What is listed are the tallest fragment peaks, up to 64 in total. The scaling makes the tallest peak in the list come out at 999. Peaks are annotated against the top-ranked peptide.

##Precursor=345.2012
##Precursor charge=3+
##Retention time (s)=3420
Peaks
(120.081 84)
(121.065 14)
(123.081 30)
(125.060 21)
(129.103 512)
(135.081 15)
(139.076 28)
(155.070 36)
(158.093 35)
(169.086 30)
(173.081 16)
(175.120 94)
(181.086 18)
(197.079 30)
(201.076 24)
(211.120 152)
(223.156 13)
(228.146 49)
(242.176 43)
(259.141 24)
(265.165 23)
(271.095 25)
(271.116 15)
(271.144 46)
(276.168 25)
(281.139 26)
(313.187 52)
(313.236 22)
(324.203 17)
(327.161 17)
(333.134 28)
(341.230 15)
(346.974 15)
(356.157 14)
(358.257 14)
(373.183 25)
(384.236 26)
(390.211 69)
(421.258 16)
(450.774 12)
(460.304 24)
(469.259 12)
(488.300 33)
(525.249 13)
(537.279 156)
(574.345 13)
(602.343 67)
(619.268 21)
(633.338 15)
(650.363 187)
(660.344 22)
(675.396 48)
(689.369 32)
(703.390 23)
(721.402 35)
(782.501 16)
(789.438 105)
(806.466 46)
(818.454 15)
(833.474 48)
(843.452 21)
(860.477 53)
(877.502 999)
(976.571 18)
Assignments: 120.081 immonium F, 129.103 a2, 158.093 y1-NH3, 175.120 y1, 228.146 AR internal, 259.141 y2-NH3, 276.168 y2, 341.230 ARI internal, 373.183 y3-NH3, 384.236 b4, 390.211 y3, 488.300 ARIF internal, 537.279 y4, 633.338 y5-NH3, 650.363 y5, 789.438 y6-NH3, 806.466 y6, 860.477 y7-NH3, 877.502 y7, 976.571 y8
Interpretation: GVARIFNTR
P(correct): 0.99
Lower-ranked matches: -
Modified residues: none
Formula: C45H76N16O12
Monoisotopic mass: 1032.5829 Da
Share of listed intensity explained: 68%
Backbone bonds with an ion: 8 of 8
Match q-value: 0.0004
Precursor neutral mass: 1032.582 Da
Residues whose order the peaks leave open: none

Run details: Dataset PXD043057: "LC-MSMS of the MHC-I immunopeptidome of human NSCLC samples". The origin of the sample is Homo sapiens. Conditions of this sample: material: lung tumor tissue; clinical group: non-small cell lung carcinoma; extract: MHC class I immunoprecipitation (W6/32), eluted peptides. The peptides were analyzed without enzymatic digestion. MS/MS acquired on orbitrap.